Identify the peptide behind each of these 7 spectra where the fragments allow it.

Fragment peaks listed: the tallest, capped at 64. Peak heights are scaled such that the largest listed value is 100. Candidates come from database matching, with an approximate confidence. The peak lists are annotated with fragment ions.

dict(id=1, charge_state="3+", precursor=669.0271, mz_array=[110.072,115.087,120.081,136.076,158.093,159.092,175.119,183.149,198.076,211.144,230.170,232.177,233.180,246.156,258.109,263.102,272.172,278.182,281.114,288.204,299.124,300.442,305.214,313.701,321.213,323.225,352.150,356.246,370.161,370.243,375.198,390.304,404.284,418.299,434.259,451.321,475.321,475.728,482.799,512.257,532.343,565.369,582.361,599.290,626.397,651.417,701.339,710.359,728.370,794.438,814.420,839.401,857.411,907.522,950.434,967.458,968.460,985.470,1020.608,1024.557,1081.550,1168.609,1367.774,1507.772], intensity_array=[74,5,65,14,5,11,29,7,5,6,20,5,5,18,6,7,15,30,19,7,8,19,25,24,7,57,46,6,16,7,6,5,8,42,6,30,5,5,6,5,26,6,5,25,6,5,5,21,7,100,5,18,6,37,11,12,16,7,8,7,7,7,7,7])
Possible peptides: unassigned

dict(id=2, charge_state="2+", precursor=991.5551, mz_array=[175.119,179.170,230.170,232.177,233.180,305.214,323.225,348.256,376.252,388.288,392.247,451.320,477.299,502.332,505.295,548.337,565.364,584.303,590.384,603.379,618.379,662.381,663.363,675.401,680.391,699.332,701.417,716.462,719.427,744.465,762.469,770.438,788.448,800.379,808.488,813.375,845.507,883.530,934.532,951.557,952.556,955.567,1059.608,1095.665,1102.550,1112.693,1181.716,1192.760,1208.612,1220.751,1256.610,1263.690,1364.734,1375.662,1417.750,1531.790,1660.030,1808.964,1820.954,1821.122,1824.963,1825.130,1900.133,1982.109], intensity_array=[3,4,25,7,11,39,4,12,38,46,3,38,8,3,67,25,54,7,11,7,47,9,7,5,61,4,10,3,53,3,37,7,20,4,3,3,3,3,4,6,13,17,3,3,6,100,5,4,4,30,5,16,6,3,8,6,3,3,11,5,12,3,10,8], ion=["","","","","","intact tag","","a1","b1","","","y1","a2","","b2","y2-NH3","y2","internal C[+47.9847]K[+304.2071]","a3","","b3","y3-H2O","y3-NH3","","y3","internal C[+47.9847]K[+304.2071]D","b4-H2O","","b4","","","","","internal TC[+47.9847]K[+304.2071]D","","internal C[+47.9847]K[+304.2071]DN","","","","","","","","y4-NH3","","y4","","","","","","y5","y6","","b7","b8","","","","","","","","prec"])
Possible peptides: {"[+304.2071]-AEITC[+47.9847]K[+304.2071]DNK[+304.2071]": "toss-up, 40%"}

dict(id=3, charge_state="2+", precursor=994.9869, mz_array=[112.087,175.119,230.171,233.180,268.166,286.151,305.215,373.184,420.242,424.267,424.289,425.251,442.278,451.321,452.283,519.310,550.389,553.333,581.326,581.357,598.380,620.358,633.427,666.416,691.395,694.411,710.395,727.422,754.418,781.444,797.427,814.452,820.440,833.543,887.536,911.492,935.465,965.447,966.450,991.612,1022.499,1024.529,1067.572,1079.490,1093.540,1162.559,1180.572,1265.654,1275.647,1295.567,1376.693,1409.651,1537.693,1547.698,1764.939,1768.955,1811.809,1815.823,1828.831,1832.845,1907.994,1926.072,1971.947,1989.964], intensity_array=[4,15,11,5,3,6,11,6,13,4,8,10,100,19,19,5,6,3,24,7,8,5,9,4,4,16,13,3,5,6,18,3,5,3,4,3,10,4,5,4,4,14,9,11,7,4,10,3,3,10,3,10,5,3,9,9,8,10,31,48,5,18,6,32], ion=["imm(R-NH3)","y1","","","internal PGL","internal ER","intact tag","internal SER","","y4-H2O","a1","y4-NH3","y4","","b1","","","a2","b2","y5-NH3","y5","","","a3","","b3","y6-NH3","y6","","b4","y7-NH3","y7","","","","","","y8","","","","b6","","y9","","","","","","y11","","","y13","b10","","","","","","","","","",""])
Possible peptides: {"[+304.2071]-FELSENC[+47.9847]SERPGLR": "toss-up, 40%"}

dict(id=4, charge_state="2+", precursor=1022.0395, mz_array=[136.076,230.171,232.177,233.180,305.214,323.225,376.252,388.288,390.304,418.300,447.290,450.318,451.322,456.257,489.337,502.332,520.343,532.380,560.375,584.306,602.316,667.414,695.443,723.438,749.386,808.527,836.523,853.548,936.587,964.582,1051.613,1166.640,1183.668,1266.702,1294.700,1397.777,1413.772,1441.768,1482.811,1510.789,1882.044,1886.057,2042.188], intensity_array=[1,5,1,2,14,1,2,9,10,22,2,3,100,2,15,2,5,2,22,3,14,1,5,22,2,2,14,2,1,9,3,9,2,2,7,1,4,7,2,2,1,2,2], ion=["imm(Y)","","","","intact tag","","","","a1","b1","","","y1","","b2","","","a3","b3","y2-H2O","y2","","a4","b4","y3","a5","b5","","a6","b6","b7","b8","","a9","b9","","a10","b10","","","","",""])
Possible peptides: {"[+304.2071]-IAAYLQSDQFC[+47.9847]K[+304.2071]": "toss-up, 40%"}

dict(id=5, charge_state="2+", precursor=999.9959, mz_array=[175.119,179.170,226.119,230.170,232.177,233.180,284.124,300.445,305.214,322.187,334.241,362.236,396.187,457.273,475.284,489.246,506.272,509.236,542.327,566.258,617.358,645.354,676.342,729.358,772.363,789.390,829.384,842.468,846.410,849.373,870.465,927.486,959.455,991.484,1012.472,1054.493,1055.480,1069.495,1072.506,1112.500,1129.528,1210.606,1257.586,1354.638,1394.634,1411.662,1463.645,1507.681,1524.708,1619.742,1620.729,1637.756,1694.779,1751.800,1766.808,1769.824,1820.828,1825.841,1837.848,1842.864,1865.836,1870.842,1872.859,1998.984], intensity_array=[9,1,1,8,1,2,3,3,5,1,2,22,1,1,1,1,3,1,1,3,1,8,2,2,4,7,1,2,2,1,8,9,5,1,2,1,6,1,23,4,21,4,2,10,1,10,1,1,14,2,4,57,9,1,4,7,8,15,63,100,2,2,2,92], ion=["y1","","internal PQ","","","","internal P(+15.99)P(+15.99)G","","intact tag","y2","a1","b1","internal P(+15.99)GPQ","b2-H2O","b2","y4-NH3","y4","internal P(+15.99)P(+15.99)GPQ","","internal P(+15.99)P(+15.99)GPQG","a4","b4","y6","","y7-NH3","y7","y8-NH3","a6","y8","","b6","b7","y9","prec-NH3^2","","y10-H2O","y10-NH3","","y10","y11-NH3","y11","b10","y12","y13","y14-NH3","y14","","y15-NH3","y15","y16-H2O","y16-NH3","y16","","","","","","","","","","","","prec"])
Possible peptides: {"(+304.21)-GP(+15.99)P(+15.99)GPQGP(+15.99)P(+15.99)GP(+15.99)P(+15.99)GPSFR": "likely, 75%"}

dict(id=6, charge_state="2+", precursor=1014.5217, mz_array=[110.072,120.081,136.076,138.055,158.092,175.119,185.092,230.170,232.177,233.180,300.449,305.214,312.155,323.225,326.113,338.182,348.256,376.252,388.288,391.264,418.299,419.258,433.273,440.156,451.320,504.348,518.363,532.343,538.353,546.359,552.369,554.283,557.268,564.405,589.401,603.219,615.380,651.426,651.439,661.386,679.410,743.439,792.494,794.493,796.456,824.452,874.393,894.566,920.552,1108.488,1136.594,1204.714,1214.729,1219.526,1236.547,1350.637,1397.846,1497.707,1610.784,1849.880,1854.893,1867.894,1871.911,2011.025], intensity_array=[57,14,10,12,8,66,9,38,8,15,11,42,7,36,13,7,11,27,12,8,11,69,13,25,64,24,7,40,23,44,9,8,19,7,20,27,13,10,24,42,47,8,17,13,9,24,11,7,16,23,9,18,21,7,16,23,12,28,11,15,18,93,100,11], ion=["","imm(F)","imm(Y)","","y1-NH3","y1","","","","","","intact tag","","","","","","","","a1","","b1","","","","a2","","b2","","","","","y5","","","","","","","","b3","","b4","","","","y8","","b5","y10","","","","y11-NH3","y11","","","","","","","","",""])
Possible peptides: {"(+304.21)-NIFLQYASTEVD(-18.01)GER": "toss-up, 55%", "(+304.21)-NIFLQYASTEVDGE(-18.01)R": "long shot, 30%"}
Protein: Electrogenic aspartate/glutamate antiporter SLC25A12, mitochondrial (SLC25A12, O75746)

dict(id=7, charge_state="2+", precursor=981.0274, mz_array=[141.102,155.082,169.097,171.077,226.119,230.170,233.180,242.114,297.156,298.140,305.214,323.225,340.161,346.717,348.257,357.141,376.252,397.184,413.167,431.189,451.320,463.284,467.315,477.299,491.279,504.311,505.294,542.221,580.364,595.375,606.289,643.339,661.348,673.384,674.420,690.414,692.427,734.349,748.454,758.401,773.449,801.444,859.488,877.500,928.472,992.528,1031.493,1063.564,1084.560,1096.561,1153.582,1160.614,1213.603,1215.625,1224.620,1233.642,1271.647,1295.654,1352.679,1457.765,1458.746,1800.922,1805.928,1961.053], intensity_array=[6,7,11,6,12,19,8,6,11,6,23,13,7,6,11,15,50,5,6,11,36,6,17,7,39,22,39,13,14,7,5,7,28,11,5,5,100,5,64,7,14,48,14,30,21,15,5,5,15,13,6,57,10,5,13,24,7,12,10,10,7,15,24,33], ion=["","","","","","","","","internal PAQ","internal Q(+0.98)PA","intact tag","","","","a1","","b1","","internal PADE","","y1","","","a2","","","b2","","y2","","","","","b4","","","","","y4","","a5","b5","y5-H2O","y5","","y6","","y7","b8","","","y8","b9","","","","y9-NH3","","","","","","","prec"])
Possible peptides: {"(+304.21)-AQ(+0.98)PAQPADEPAEK(+304.21)": "very likely, 90%"}
Protein: Proteasome subunit alpha type-1 (PSMA1, P25786)

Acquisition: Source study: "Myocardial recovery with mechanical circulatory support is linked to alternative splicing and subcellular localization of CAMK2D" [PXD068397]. The analysed material came from Homo sapiens. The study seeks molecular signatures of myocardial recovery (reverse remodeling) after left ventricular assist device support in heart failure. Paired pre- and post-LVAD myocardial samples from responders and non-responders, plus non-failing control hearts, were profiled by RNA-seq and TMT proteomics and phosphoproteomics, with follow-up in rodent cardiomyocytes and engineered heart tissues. The proteins were cleaved with trypsin. The mass spectrometer was Q Exactive HF-X. These are deconvoluted peaks, so an ion of higher charge, the precursor included, can appear at its 1+ m/z.